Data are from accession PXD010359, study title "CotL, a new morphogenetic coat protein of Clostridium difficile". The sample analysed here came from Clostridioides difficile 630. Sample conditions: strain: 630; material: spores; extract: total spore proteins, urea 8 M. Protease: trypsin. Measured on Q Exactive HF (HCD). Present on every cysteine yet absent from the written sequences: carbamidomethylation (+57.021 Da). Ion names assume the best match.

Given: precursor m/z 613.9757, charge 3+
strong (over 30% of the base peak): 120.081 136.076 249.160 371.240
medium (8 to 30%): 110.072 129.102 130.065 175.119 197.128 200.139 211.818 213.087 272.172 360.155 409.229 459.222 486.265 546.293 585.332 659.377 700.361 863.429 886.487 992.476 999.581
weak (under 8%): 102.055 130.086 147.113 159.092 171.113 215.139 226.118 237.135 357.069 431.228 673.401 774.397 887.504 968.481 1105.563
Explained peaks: {"imm(Y)": 136.08, "y3": 371.24, "imm(F)": 120.08, "a2": 249.16, "int PDF": 360.16, "int PDFV": 459.22, "y1": 175.12, "y7": 863.43, "y4": 486.27, "int PD": 213.09, "y6": 700.36, "y5": 585.33, "y8": 992.48, "int PV": 197.13, "y9": 1105.56, "imm(E)": 102.06}
Shortlist:
* YIPDFVIEYDVDPVR (prob. 0.99)
Modifications: none; Formula: C87H126N18O26; From protein: L-threonine 3-dehydrogenase (CD630_17920, Q187A2); Position in protein: 258-272; Stretches of unproven order: Y1-V6, P13-V14